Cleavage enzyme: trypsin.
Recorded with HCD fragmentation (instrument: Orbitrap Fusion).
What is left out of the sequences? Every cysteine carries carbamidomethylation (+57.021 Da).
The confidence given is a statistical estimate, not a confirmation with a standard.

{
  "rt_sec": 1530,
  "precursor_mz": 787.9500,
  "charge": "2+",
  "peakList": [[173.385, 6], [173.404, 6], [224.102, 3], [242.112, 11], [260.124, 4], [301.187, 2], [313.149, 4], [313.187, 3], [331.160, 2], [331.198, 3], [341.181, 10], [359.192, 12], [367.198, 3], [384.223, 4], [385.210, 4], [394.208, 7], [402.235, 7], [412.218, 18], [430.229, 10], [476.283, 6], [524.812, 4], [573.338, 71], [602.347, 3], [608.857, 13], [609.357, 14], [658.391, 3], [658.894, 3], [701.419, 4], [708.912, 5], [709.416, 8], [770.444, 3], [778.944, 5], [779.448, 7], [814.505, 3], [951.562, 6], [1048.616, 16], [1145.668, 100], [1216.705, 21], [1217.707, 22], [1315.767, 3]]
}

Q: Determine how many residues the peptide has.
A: Its length is 16 residues.

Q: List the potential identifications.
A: GTTVAPPHLVVTTGPK (prob. 0.99)

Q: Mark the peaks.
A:
242.112 b3-H2O+
260.124 b3+
301.187 y3+
331.198 a4+
341.181 b4-H2O+
359.192 b4+
384.223 y4-H2O+
385.210 y4-NH3+
402.235 y4+
412.218 b5-H2O+
430.229 b5+
476.283 y9++
524.812 y10++
573.338 y11++
602.347 y6+
608.857 y12++
609.357 y12++ iso1
658.391 y13++
658.894 y13++ iso1
701.419 y7+
708.912 y14++
709.416 y14++ iso1
778.944 parent-H2O++
779.448 parent-H2O++ iso1
814.505 y8+
951.562 y9+
1048.616 y10+
1145.668 y11+
1216.705 y12+
1217.707 y12+ iso1
1315.767 y13+

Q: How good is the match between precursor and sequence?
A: We calculate m/z 787.9487, so the error is +1.7 ppm.